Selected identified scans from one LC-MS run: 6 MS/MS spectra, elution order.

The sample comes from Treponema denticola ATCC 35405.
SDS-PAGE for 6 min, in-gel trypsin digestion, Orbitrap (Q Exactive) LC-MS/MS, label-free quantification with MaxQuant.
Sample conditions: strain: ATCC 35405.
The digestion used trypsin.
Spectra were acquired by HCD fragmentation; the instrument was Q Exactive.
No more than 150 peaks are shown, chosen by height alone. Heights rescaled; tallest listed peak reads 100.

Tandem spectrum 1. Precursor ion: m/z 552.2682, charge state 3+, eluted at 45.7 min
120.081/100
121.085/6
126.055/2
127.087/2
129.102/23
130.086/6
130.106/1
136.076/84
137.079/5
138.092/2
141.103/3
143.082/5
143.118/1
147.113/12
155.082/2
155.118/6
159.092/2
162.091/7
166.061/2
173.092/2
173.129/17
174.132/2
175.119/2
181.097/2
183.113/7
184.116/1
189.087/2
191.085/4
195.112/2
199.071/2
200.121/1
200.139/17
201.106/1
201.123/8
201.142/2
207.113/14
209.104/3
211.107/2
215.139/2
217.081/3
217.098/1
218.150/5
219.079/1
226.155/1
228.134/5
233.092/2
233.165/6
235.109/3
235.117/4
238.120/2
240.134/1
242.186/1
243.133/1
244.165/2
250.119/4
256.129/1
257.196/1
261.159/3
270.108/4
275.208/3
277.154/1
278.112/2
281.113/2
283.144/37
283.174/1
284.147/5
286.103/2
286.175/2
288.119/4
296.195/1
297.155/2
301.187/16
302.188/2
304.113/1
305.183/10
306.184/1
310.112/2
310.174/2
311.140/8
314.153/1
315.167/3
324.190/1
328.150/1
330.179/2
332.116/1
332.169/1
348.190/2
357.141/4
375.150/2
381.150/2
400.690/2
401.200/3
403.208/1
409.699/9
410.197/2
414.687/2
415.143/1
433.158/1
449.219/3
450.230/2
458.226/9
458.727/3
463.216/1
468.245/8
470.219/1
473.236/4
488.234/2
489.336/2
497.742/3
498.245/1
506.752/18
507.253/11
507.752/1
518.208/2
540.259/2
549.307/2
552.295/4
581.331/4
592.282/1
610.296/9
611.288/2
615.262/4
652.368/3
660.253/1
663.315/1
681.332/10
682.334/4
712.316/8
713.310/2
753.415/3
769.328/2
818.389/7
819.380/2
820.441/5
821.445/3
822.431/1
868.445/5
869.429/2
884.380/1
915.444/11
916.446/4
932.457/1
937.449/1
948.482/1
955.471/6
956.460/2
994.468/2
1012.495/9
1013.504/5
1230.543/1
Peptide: YFISMPPHAHGDGPK picked at isotope +1 0.99
Chemical formula: C76H108N20O20S; Precursor neutral mass: 1653.783 Da (M+1 peak)
Explained peaks:
imm(F) 120.08
imm(F) iso1 121.09
internal GP-CO 127.09
y1-H2O 129.10
y1-NH3 130.09
y1-H2O iso1 130.11
imm(Y) 136.08
imm(Y) iso1 137.08
y1 147.11
internal GP 155.08
internal IS-CO 173.13
internal IS-CO iso1 174.13
internal IS-H2O 183.11
internal IS-H2O iso1 184.12
internal SM-CO 191.09
internal PP 195.11
internal IS 201.12
internal HA 209.10
internal SM 219.08
y2-H2O 226.16
internal FI-CO 233.17
internal PH 235.12
y2 244.17
internal FI 261.16
internal DGP 270.11
a2 283.14
y3-H2O 283.17
a2 iso1 284.15
y3 301.19
y3 iso1 302.19
b2 311.14
internal FIS-H2O 330.18
internal FIS 348.19
internal AHGD 381.15
y8-H2O++ 400.69
internal PPHA 403.21
y8++ 409.70
y8++ iso1 410.20
y9-H2O++ 449.22
y9++ 458.23
y9++ iso1 458.73
internal MPPH 463.22
y5 473.24
y10-H2O++ 497.74
y10-H2O++ iso1 498.25
y10++ 506.75
y10++ iso1 507.25
y10++ iso2 507.75
y6-H2O 592.28
y6 610.30
internal PHAHGD 615.26
y7-H2O 663.32
y7 681.33
y7 iso1 682.33
y8 818.39
y9 915.44
y9 iso1 916.45
y10 1012.50
y10 iso1 1013.50

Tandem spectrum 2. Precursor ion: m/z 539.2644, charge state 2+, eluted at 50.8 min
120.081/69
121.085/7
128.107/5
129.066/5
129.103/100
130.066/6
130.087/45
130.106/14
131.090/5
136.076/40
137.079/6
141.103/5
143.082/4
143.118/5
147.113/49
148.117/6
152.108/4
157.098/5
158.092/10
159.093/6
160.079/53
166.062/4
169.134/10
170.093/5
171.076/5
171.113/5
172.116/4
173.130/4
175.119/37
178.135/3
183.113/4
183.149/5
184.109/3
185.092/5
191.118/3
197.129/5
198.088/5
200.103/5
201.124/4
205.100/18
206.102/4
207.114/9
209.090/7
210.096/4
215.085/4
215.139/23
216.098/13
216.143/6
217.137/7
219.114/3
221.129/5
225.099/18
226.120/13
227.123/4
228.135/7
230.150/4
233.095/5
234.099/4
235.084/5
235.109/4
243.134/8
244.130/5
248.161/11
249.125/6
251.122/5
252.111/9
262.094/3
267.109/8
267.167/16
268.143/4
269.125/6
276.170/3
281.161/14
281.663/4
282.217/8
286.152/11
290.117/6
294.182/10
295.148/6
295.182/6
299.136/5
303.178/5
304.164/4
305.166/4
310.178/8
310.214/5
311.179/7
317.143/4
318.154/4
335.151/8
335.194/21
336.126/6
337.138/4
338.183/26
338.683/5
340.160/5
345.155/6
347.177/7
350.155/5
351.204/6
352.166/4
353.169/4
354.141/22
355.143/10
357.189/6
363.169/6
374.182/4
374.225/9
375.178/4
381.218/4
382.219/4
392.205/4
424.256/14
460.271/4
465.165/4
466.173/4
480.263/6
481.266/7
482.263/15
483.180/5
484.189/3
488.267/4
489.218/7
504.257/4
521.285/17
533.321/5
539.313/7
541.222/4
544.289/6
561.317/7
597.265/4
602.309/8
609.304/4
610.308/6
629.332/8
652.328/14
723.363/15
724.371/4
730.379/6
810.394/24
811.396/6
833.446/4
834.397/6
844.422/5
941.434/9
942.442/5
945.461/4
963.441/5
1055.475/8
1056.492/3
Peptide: MTNTFFSTK picked at isotope +1 0.90
Chemical formula: C48H73N11O15S; Precursor neutral mass: 1076.514 Da (M+1 peak)
Explained peaks:
imm(F) 120.08
imm(F) iso1 121.09
y1-H2O 129.10
y1-NH3 130.09
y1-H2O iso1 130.11
y1-NH3 iso1 131.09
y1 147.11
y1 iso1 148.12
a2 205.10
a2 iso1 206.10
b2-H2O 215.09
y2-H2O 230.15
b2 233.10
y2 248.16
y3 335.19
internal NTF-H2O 345.16
internal NTF 363.17
y4 482.26
y5 629.33
y6 730.38
y7 844.42
y8 945.46

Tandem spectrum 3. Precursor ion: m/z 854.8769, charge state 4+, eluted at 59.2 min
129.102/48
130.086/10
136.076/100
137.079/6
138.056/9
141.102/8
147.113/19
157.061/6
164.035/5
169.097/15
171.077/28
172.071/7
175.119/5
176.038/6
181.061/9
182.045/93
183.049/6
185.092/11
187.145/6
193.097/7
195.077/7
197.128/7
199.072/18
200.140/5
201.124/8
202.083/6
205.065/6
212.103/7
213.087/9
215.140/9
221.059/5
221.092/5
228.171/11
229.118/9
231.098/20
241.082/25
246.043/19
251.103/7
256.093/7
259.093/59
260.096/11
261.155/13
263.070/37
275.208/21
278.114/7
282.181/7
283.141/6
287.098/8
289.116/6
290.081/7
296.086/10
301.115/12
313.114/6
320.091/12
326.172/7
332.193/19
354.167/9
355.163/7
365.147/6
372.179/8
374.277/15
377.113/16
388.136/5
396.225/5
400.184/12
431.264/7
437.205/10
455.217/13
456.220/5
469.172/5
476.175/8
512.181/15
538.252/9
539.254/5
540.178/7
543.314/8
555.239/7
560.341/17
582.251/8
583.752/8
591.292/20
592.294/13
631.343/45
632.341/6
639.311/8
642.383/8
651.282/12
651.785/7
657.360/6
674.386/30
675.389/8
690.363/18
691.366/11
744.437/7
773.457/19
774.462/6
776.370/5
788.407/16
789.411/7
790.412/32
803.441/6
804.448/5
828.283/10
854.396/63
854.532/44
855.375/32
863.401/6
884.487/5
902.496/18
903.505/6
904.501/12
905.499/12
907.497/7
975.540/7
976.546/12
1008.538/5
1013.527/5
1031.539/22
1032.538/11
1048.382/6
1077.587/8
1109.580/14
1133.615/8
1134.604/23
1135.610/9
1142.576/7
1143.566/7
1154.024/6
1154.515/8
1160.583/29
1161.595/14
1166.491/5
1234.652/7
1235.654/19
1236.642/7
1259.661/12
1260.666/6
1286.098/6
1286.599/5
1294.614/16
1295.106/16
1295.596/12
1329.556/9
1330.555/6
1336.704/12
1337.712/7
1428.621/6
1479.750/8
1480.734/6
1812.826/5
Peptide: DM(ox)GGYSSNPAINQDHSMDGYVEEEVNGEVKK picked at isotope +1 0.99
Chemical formula: C141H215N39O56S2; Precursor neutral mass: 3415.478 Da (M+1 peak)
Explained peaks:
y1-H2O 129.10
y1-NH3 130.09
imm(Y) 136.08
imm(Y) iso1 137.08
y1 147.11
b2-CH4SO 199.07
b3-CH4SO 256.09
b2 263.07
y2 275.21
internal GGY 278.11
internal PAI 282.18
internal NPA 283.14
internal SSN 289.12
internal NGE 301.12
b4-CH4SO 313.11
b3 320.09
internal GGYS 365.15
y3 374.28
b4 377.11
internal EEE 388.14
internal NPAI 396.23
internal EVNG 400.18
a5 512.18
b5 540.18
y5-NH3 543.31
y5 560.34
internal PAINQD 639.31
y6-NH3 657.36
y6 674.39
y6 iso1 675.39
y7 773.46
y7 iso1 774.46
b8 828.28
y15++ 863.40
y8-H2O 884.49
y8 902.50
y8 iso1 903.51
y9-H2O 1013.53
y9 1031.54
y9 iso1 1032.54
y10-H2O 1142.58
y20++ 1154.02
y10 1160.58
y10 iso1 1161.60
y11 1259.66
y11 iso1 1260.67
y23-NH3++ 1286.10
y23-NH3++ iso1 1286.60
y23++ 1294.61
y23++ iso1 1295.11
y23++ iso2 1295.60
y13 1479.75
y16 1812.83

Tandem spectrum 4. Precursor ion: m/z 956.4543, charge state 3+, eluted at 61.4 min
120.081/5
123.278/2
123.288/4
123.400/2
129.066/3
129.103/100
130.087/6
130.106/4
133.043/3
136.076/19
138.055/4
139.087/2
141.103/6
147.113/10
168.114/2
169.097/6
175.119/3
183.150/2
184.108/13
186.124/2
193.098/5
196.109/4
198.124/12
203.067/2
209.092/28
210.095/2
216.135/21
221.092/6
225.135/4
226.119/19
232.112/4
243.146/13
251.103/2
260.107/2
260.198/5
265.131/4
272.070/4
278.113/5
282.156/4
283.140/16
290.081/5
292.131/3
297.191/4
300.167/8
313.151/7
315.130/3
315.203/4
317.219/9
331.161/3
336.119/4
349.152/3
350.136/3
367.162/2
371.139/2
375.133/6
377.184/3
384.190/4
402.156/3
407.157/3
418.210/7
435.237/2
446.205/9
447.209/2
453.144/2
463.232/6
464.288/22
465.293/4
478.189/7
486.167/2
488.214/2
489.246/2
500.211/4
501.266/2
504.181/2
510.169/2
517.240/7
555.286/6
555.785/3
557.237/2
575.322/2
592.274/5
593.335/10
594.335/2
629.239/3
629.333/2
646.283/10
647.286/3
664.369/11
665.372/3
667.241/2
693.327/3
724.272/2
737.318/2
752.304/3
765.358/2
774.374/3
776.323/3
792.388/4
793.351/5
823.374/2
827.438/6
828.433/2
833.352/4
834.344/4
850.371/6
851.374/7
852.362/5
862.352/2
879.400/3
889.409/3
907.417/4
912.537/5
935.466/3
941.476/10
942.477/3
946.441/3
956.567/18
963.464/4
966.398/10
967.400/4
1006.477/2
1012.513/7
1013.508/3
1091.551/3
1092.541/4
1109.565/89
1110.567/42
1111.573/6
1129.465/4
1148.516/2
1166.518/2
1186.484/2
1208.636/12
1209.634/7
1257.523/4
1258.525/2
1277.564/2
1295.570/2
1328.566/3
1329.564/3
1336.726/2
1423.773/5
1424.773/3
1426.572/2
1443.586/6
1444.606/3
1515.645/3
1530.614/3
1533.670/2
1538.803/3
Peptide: NKGYEC(cam)VDYGAADSKVPANYAEFGLK picked at isotope +1 0.99
Chemical formula: C127H188N32O42S; Precursor neutral mass: 2866.341 Da (M+1 peak)
Explained peaks:
imm(F) 120.08
internal GA 129.07
y1-H2O 129.10
y1-NH3 130.09
y1-H2O iso1 130.11
imm(C(cam)) 133.04
imm(Y) 136.08
internal PA-CO 141.10
y1 147.11
internal PA 169.10
internal KG 186.12
internal GY-CO 193.10
internal SK-H2O 198.12
internal DS 203.07
internal SK 216.14
internal GY 221.09
b2-H2O 225.14
b2-NH3 226.12
internal C(cam)V-CO 232.11
b2 243.15
internal C(cam)V 260.11
y2 260.20
internal EC(cam)-H2O 272.07
internal NY 278.11
b3-H2O 282.16
b3-NH3 283.14
internal EC(cam) 290.08
internal YGA 292.13
internal SKV-H2O 297.19
b3 300.17
internal DSK-H2O 313.15
internal GAAD 315.13
internal SKV 315.20
y3 317.22
internal DSK 331.16
internal DYG 336.12
internal ANY 349.15
internal GYE 350.14
internal C(cam)VD 375.13
internal DYGA 407.16
a4 435.24
b4-NH3 446.21
b4-NH3 iso1 447.21
internal YEC(cam) 453.14
b4 463.23
y4 464.29
y4 iso1 465.29
internal EC(cam)VD 504.18
internal GYEC(cam) 510.17
internal PANYA 517.24
y10++ 555.29
y10++ iso1 555.79
y5-H2O 575.32
b5 592.27
y5 593.34
y5 iso1 594.34
internal PANYAE 646.28
internal PANYAE iso1 647.29
y6 664.37
y6 iso1 665.37
b6 752.30
a7 823.37
y7 827.44
b7-NH3 834.34
b7 851.37
b16++ 879.40
y8 941.48
y8 iso1 942.48
b8 966.40
b8 iso1 967.40
y9 1012.51
y9 iso1 1013.51
y10-H2O 1091.55
y10-NH3 1092.54
y10 1109.57
y10 iso1 1110.57
y10 iso2 1111.57
b9 1129.47
b10 1186.48
y11 1208.64
y11 iso1 1209.63
b11 1257.52
b11 iso1 1258.53
b24-NH3++ 1295.57
b12 1328.57
b12 iso1 1329.56
y12 1336.73
y13 1423.77
y13 iso1 1424.77
b13-NH3 1426.57
b13 1443.59
b14 1530.61

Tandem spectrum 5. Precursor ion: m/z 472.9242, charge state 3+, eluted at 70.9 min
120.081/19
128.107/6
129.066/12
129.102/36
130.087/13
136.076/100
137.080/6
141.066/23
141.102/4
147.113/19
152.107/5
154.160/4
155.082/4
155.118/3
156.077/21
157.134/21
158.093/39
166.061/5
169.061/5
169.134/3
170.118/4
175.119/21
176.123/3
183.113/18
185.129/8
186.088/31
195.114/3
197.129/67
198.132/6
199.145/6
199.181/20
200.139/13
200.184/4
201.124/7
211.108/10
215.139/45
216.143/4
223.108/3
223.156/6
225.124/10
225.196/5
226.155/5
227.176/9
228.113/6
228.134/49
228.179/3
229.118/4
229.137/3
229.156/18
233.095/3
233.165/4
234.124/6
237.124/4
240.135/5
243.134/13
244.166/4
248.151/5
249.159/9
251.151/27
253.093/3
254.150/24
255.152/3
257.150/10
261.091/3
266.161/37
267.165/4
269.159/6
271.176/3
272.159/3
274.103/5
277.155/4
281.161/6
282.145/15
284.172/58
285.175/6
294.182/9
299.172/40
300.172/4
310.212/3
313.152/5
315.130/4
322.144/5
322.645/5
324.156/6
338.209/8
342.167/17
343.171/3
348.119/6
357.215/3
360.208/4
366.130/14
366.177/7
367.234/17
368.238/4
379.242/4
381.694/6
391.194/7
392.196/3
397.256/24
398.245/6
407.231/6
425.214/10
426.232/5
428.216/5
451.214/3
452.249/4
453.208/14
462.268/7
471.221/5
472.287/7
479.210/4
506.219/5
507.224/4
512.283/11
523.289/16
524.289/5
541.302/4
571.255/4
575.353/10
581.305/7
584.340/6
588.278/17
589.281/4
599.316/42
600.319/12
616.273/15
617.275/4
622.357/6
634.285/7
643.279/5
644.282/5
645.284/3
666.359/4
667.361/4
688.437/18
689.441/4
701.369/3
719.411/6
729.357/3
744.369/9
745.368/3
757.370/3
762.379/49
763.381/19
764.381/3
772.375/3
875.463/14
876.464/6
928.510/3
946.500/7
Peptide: ELLNALYSDLHK picked at isotope +1 0.99
Chemical formula: C64H102N16O20; Precursor neutral mass: 1415.751 Da (M+1 peak)
Explained peaks:
y1-H2O 129.10
y1-NH3 130.09
imm(Y) 136.08
imm(Y) iso1 137.08
y1 147.11
a2 215.14
a2 iso1 216.14
b2-H2O 225.12
b2 243.13
y2-H2O 266.16
y2-H2O iso1 267.17
y2 284.17
y2 iso1 285.18
internal LNA 299.17
internal LNA iso1 300.17
b3-H2O 338.21
internal YSD-H2O 348.12
internal YSD 366.13
internal DLH 366.18
y6++ 381.69
y3 397.26
b4-H2O 452.25
internal SDLH 453.21
y4 512.28
b5-H2O 523.29
b5-H2O iso1 524.29
b5 541.30
y5-H2O 581.31
y5 599.32
y5 iso1 600.32
y6-H2O 744.37
y6-H2O iso1 745.37
y6 762.38
y6 iso1 763.38
y6 iso2 764.38
y7 875.46
y7 iso1 876.46
y8 946.50

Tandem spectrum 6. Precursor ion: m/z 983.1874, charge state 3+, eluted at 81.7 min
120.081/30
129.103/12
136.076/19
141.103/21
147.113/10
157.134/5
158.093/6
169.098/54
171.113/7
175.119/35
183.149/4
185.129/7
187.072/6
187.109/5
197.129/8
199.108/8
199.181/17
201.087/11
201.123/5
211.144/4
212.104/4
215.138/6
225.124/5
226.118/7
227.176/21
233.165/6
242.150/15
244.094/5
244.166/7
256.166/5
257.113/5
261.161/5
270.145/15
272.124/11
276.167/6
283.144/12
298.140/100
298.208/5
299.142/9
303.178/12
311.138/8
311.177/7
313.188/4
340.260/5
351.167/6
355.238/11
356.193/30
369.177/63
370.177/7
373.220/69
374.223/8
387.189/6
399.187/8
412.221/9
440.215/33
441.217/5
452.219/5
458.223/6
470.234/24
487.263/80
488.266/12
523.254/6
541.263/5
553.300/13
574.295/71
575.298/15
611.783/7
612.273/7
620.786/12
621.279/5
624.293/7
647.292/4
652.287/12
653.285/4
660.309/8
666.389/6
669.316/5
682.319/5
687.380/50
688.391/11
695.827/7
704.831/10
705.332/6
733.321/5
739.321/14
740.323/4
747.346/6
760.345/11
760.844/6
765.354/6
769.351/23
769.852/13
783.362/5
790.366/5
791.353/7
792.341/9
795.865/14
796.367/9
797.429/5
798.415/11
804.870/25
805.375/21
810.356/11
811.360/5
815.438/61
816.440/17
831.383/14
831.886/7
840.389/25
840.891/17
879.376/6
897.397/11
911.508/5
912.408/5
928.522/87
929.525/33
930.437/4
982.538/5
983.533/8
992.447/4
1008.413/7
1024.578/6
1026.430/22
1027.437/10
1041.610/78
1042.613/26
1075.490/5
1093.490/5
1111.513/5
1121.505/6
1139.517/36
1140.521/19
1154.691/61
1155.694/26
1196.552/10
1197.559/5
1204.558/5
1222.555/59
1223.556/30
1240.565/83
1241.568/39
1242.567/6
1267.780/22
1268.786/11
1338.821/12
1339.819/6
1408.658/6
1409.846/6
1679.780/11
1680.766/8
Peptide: FYFGHSASELTPAEAAILIIQLSNPTR picked at isotope +1 0.99
Chemical formula: C135H208N34O40; Precursor neutral mass: 2946.540 Da (M+1 peak)
Explained peaks:
imm(F) 120.08
imm(Y) 136.08
internal PA-CO 141.10
internal AI-CO 157.13
y1-NH3 158.09
internal PA 169.10
internal TP-CO 171.11
y1 175.12
internal AI 185.13
internal LT-H2O 197.13
internal TP 199.11
internal IL-CO 199.18
internal AE 201.09
internal LS 201.12
internal NP 212.10
internal LT 215.14
internal IL 227.18
internal IQ 242.15
internal AAI 256.17
internal TPA 270.15
internal AEA 272.12
y2 276.17
a2 283.14
internal PAE 298.14
internal PAE iso1 299.14
b2 311.14
internal ILI 340.26
y3-NH3 356.19
internal PAEA 369.18
internal PAEA iso1 370.18
y3 373.22
y3 iso1 374.22
internal TPAE 399.19
internal LSNP 412.22
internal PAEAA 440.22
internal PAEAA iso1 441.22
y4-NH3 470.23
y4 487.26
y4 iso1 488.27
internal PAEAAI 553.30
y5 574.30
y5 iso1 575.30
b11-H2O++ 611.78
b11++ 620.79
a5 624.29
b5 652.29
b5 iso1 653.29
b12-H2O++ 660.31
b12++ 669.32
y6 687.38
b13-H2O++ 695.83
b13++ 704.83
b13++ iso1 705.33
b6 739.32
b6 iso1 740.32
b14-H2O++ 760.35
b14-H2O++ iso1 760.84
b14++ 769.35
b14++ iso1 769.85
b7-H2O 792.34
b15-H2O++ 795.87
b15-H2O++ iso1 796.37
y7-H2O 797.43
y7-NH3 798.42
b15++ 804.87
b15++ iso1 805.38
b7 810.36
b7 iso1 811.36
y7 815.44
y7 iso1 816.44
b16-H2O++ 831.38
b16-H2O++ iso1 831.89
b16++ 840.39
b16++ iso1 840.89
b8-H2O 879.38
b8 897.40
y8 928.52
y8 iso1 929.53
b9-H2O 1008.41
y9-NH3 1024.58
b9 1026.43
b9 iso1 1027.44
y9 1041.61
y9 iso1 1042.61
b10-H2O 1121.51
b10 1139.52
b10 iso1 1140.52
y10 1154.69
y10 iso1 1155.69
b11-H2O 1222.56
b11-H2O iso1 1223.56
b11 1240.57
b11 iso1 1241.57
b11 iso2 1242.57
y11 1267.78
y11 iso1 1268.79
y12 1338.82
y12 iso1 1339.82
b13 1408.66
y13 1409.85
b16 1679.78